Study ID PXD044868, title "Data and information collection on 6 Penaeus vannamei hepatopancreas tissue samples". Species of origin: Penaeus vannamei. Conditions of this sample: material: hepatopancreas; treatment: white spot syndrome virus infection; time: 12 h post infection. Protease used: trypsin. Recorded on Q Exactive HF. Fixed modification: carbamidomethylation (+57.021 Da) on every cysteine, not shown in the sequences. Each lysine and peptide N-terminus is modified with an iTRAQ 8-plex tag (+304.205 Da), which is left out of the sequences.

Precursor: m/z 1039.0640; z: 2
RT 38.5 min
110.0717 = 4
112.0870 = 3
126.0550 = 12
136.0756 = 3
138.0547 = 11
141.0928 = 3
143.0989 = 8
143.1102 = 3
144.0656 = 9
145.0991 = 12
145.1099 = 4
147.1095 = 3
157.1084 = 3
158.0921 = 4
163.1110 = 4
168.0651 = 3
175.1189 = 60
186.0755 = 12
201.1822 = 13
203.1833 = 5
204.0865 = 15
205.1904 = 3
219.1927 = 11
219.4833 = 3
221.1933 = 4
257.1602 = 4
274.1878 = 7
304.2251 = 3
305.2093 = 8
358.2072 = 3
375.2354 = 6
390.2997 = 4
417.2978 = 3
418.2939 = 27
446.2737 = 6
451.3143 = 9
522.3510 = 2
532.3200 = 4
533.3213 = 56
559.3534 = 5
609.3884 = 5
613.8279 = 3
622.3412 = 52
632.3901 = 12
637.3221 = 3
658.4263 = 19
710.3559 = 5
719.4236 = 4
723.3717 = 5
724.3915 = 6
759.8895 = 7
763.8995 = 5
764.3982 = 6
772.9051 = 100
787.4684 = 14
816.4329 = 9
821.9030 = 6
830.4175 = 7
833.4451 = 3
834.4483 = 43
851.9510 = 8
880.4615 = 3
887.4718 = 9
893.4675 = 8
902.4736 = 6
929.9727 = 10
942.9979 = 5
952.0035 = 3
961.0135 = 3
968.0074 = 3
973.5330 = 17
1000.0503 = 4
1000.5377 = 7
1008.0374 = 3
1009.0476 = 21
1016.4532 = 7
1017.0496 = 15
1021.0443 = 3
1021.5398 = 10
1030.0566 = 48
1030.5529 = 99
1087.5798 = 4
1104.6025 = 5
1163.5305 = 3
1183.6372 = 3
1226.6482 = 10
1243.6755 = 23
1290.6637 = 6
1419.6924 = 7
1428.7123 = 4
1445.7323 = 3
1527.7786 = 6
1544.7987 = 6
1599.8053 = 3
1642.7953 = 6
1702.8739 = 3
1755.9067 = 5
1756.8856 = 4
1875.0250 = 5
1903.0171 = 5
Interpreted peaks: 175.1189 [y1], 274.1878 [y2], 375.2354 [y3], 446.2737 [y4], 559.3534 [y5], 658.4263 [y6], 787.4684 [y7], 973.5330 [y9], 1243.6755 [y11], 622.3412 [y11²⁺], 1445.7323 [y13], 723.3717 [y13²⁺], 1544.7987 [y14], 772.9051 [y14²⁺], 830.4175 [y15²⁺], 418.2939 [b1], 533.3213 [b2], 632.3901 [b3], 719.4236 [b4], 834.4483 [b5], 1104.6025 [b7], 1290.6637 [b9], 1419.6924 [b10], 710.3559 [b10²⁺], 759.8895 [b11²⁺], 816.4329 [b12²⁺], 1702.8739 [b13], 851.9510 [b13²⁺], 902.4736 [b14²⁺], 1903.0171 [b15], 952.0035 [b15²⁺], 157.1084 [y1-H2O], 158.0921 [y1-NH3], 257.1602 [y2-NH3], 358.2072 [y3-NH3], 1226.6482 [y11-NH3], 613.8279 [y11-NH3²⁺], 1428.7123 [y13-NH3], 1527.7786 [y14-NH3], 763.8995 [y14-H2O²⁺], 764.3982 [y14-NH3²⁺], 1642.7953 [y15-NH3], 821.9030 [y15-NH3²⁺], 1087.5798 [b7-NH3], 637.3221 [b9-NH3²⁺], 893.4675 [b14-H2O²⁺], 942.9979 [b15-H2O²⁺], 390.2997 [a1], 1875.0250 [a15], 1030.0566 [precursor-H2O²⁺], 1030.5529 [precursor-NH3²⁺], 112.0870 [immonium R-NH3]
Interpretation: IDVSN(deam)NRGEEVLATVR (prob. 0.99)
Modified residues: deamidation on N5
Formula: C80[13C]7H149N26[15N]O31
Calculated monoisotopic mass: 2076.1118 Da
Backbone bonds with an ion: 13 of 15
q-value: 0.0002
Neutral mass: 2076.113 Da
Order not fixed by the main ion series: N6-R7, G8-E9